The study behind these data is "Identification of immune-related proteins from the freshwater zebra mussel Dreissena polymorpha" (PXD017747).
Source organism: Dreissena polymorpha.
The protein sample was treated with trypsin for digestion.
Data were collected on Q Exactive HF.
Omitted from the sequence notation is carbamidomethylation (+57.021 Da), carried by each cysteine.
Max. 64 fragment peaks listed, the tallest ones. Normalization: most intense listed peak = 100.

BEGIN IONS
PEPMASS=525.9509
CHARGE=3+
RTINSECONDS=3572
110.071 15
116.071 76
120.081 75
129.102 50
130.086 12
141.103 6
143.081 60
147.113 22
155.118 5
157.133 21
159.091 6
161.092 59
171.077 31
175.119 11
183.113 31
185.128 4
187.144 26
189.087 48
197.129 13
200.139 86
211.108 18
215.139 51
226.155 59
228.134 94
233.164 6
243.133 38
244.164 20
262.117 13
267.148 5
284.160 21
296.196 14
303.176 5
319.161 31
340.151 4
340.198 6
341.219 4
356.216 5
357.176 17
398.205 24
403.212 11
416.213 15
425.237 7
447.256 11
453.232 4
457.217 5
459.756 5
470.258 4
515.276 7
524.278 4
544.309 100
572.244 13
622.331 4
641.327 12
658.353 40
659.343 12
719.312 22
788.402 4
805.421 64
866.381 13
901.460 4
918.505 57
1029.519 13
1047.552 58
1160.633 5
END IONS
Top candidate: STLNIEIFNPKGDK
Conf.: 99%
Elemental formula: C70H114N18O23 | Mass error: +0.3 ppm | Order not fixed by the main ion series: S1-T2, L3-N4, G12-D13
Explained peaks:
- 147.113: y1 +K
- 319.161: y3 +GD
- 447.256: y4 +K
- 544.309: y5 +P
- 805.421: y7 +FN
- 403.212: y7 2+
- 459.756: y8 2+ +I
- 1047.552: y9 +E
- 524.278: y9 2+
- 1160.633: y10 +I
- 189.087: b2 +ST
- 416.213: b4 +LN
- 918.505: b8
- 129.102: y1-H2O
- 130.086: y1-NH3
- 641.327: y6-NH3
- 788.402: y7-NH3
- 515.276: y9-H2O 2+
- 171.077: b2-H2O
- 284.160: b3-H2O
- 398.205: b4-H2O
- 901.460: b8-NH3
- 161.092: a2
- 187.144: int TL-CO
- 197.129: int TL-H2O
- 200.139: int LN-CO
- 215.139: int TL
- 226.155: int PK
- 228.134: int LN
- 243.133: int IE
- 262.117: int FN
- 340.198: int NPK
- 341.219: int LNI
- 356.216: int IEI
- 357.176: int NIE
- 470.258: int LNIE
- 120.081: Imm-F